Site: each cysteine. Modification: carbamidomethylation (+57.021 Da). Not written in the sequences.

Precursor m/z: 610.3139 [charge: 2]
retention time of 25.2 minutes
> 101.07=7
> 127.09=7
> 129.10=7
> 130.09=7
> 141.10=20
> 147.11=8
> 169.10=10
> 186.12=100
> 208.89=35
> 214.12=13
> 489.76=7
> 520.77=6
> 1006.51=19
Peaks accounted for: y1 +K = 147.11, y9 = 1006.51, b2 +NV = 214.12, y1-18 = 129.10, y1-17 = 130.09, a2 = 186.12, imm Q = 101.07
Interpretation: NVGSQFGHFVK (possible)

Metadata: Origin (species): Hemiscolopendra marginata. Recorded for this sample: material: whole venom; treatment: spiked with E. coli protein standards. Digestion enzyme: trypsin. Source instrument: Q Exactive.